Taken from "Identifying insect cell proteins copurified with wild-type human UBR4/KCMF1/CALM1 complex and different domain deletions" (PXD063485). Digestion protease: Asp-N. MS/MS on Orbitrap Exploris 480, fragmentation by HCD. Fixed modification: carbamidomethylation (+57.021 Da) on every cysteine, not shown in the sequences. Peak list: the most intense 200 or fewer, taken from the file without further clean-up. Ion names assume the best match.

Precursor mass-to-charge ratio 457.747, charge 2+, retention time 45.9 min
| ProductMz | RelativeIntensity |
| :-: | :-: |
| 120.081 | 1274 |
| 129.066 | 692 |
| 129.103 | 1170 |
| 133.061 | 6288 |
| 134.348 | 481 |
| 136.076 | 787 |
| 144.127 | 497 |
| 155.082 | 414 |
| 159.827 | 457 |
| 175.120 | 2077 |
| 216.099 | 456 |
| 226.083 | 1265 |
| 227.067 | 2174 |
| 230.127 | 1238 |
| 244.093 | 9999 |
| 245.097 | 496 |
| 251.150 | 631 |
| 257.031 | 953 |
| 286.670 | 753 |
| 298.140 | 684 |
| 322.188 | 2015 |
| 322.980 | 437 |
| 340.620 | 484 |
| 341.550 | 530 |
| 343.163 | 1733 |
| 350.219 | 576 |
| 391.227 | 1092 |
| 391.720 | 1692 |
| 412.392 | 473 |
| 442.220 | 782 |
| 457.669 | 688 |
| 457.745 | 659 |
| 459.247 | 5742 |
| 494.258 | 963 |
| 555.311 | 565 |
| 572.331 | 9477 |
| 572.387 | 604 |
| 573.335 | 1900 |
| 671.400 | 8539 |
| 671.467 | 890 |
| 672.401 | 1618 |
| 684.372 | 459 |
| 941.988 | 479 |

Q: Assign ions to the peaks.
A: 175.120 is y1 +R | 322.188 is y2 +F | 572.331 is y4 +LH | 286.670 is y4++ | 671.400 is y5 +V | 244.093 is b2 +DQ | 343.163 is b3 +V | 442.220 is y3-NH3 | 391.720 is y6-NH3++ | 226.083 is b2-H2O | 227.067 is b2-NH3 | 216.099 is a2 | 457.745 is p++ | 251.150 is int(LH) | 350.219 is int(VLH) | 120.081 is imm F | 245.097 is b2 13C | 573.335 is y4 13C | 672.401 is y5 13C

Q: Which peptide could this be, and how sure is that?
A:
#1 DQVLHFR (confidence 0.98)

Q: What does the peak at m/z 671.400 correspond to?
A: At m/z 671.400: y5, corresponding to the last 5 residues (VLHFR), charge 1+.

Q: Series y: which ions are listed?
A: y1, y2, y4 and y5.

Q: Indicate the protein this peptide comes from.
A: THO complex subunit 6 (LOC113508764, A0A7E5X550), residues 318 to 324.